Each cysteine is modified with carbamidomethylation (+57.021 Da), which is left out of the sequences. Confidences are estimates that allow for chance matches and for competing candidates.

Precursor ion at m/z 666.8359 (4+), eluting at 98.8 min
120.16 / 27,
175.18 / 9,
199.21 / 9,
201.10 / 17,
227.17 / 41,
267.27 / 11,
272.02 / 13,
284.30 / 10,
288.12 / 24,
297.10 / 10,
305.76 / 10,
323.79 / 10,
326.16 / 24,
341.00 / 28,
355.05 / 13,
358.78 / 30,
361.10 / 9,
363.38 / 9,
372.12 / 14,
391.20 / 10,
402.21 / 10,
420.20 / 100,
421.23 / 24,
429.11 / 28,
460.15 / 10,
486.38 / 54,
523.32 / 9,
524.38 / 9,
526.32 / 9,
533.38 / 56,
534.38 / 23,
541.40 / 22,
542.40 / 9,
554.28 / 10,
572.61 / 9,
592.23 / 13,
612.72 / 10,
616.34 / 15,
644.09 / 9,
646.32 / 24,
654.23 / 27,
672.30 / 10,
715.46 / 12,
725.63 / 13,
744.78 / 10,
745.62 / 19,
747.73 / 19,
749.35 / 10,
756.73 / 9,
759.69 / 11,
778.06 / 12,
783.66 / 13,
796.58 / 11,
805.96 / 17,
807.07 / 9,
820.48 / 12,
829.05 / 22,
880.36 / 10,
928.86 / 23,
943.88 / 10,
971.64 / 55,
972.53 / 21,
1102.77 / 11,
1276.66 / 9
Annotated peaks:
175.18: y1 +R
363.38: y3 +ST
420.20: y4 +G
533.38: y5 +I
267.27: y5^2
646.32: y6 +L
323.79: y6^2
745.62: y7 +V
971.64: y9 +PE
486.38: y9^2
288.12: b3 +TGE
460.15: b5 +AT
672.30: b7 +VL
402.21: y4-H2O
120.16: immonium F
421.23: y4+i
534.38: y5+i
972.53: y9+i
First choice: TGEATVLAAEGQFTDAMPEVLIGSTR
Certainty: firm
Next best: none close
Mods: none | Elemental formula: C114H186N30O41S | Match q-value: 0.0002 | Protein: Formaldehyde activating enzyme homolog (fae, A0A2N9AUZ8) | Protein's organism: Methylorubrum extorquens | Observed mass: 2663.314 Da | Stretches of unproven order: T1-E3, A4-T5, V6-L7, A8-M17, P18-E19, S24-T25

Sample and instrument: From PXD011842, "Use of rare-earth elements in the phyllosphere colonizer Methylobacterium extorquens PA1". Sample source (organism): Methylorubrum extorquens PA1. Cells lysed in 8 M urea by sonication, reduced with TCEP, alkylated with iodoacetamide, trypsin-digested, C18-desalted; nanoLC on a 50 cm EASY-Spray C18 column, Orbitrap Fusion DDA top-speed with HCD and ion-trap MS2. The protease here was trypsin. The mass spectrometer used was Orbitrap Fusion, with HCD as the fragmentation method. Fragments were measured at unit resolution, so match them within 0.5 m/z.